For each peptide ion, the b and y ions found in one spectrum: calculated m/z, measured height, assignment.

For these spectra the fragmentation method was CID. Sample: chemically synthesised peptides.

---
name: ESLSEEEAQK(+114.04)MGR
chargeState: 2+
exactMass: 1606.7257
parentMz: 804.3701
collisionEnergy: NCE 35
mz: [232.140, 330.166, 363.181, 402.711, 417.198, 531.753, 546.241, 596.275, 605.319, 623.283, 639.791, 675.283, 696.333, 717.314, 733.377, 739.849, 875.363, 933.457, 1003.421, 1062.500, 1191.542, 1245.559, 1278.574, 1376.600, 1391.658, 1433.621]
i: [12, 5, 55, 1, 3, 3, 8, 6, 100, 1, 41, 8, 27, 3, 65, 19, 11, 62, 18, 63, 26, 23, 24, 23, 1, 7]
annotation: ["y2", "b3", "y3", "y6++", "b4", "y8++", "b5", "y9++", "y4", "b10++", "y10++", "b6", "y11++", "b12++", "y5", "y12++", "b8", "y7", "b9", "y8", "y9", "b10", "y10", "b11", "y11", "b12"]

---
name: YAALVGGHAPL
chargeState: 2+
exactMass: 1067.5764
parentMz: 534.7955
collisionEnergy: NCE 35
mz: [229.155, 235.108, 300.192, 306.145, 325.685, 382.227, 417.745, 419.229, 420.722, 437.251, 453.264, 469.248, 494.272, 518.297, 551.294, 575.319, 632.340, 650.362, 763.446, 769.399, 834.483, 840.436, 905.520, 937.489]
i: [17, 20, 7, 27, 2, 1, 8, 38, 11, 3, 2, 19, 17, 62, 100, 9, 3, 78, 22, 8, 43, 37, 2, 2]
annotation: ["y2", "b2", "y3", "b3", "y7++", "y8++", "y9++", "b4", "b9++", "y4", "y10++", "b10++", "y5", "b5", "y6", "b6", "b7", "y7", "y8", "b8", "y9", "b9", "y10", "b10"]

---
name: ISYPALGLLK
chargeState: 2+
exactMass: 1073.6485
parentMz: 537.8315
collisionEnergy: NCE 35
mz: [201.123, 356.242, 364.187, 430.302, 437.773, 543.386, 614.424, 711.476, 874.540, 961.572]
i: [12, 4, 5, 5, 84, 1, 4, 100, 47, 14]
annotation: ["b2", "y7++", "b3", "y4", "y8++", "y5", "y6", "y7", "y8", "y9"]

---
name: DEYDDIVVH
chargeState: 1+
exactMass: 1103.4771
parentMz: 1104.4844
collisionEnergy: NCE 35
mz: [354.214, 408.140, 467.298, 523.167, 582.325, 638.194, 697.352, 751.278, 850.346, 860.415, 949.415, 989.457]
i: [13, 7, 9, 15, 16, 24, 5, 49, 100, 17, 61, 24]
annotation: ["y3", "b3", "y4", "b4", "y5", "b5", "y6", "b6", "b7", "y7", "b8", "y8"]

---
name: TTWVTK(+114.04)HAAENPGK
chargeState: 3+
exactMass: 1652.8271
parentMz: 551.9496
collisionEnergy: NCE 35
mz: [203.103, 301.187, 389.182, 412.206, 415.230, 484.751, 488.250, 520.270, 533.275, 544.273, 583.799, 615.310, 633.333, 677.331, 686.347, 726.373, 754.368, 776.897, 823.406]
i: [8, 2, 4, 3, 3, 50, 3, 6, 15, 3, 35, 4, 33, 1, 3, 100, 3, 3, 1]
annotation: ["b2", "y3", "b3", "y8++", "y4", "b7++", "b4", "b8++", "y9++", "y5", "y10++", "y6", "y11++", "b11++", "y7", "y12++", "b13++", "y13++", "y8"]

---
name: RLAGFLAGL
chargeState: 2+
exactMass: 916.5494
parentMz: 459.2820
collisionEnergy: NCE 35
mz: [132.102, 189.123, 260.160, 270.192, 329.705, 341.230, 365.224, 373.245, 393.735, 398.251, 520.313, 545.319, 577.334, 648.372, 658.404, 729.441, 786.462]
i: [5, 48, 27, 3, 1, 3, 17, 20, 51, 2, 1, 25, 2, 2, 49, 100, 47]
annotation: ["y1", "y2", "y3", "b2", "b6++", "b3", "b7++", "y4", "b8++", "b4", "y5", "b5", "y6", "y7", "b6", "b7", "b8"]

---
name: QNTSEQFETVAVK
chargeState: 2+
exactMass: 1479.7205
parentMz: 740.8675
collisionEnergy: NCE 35
mz: [243.109, 246.181, 317.218, 323.692, 344.156, 397.226, 416.287, 431.188, 461.256, 517.334, 525.777, 560.231, 569.293, 619.817, 646.377, 676.838, 688.290, 793.445, 835.358, 921.504, 964.401, 1050.547, 1065.448, 1137.579, 1164.517, 1235.554, 1238.626, 1334.622, 1352.669]
i: [11, 11, 43, 4, 9, 8, 16, 4, 3, 50, 10, 14, 13, 20, 80, 51, 15, 100, 8, 97, 6, 42, 5, 39, 7, 6, 35, 8, 4]
annotation: ["b2", "y2", "y3", "y6++", "b3", "y7++", "y4", "b4", "y8++", "y5", "y9++", "b5", "y10++", "y11++", "y6", "y12++", "b6", "y7", "b7", "y8", "b8", "y9", "b9", "y10", "b10", "b11", "y11", "b12", "y12"]

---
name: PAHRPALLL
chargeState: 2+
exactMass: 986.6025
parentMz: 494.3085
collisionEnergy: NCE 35
mz: [169.097, 245.186, 306.156, 315.677, 358.270, 372.219, 410.264, 428.761, 429.307, 445.782, 462.257, 526.360, 630.347, 682.461, 743.431, 819.520, 856.515, 890.557]
i: [2, 6, 2, 2, 6, 25, 32, 3, 100, 6, 16, 8, 3, 6, 18, 8, 6, 1]
annotation: ["b2", "y2", "b3", "b6++", "y3", "b7++", "y7++", "b8++", "y4", "y8++", "b4", "y5", "b6", "y6", "b7", "y7", "b8", "y8"]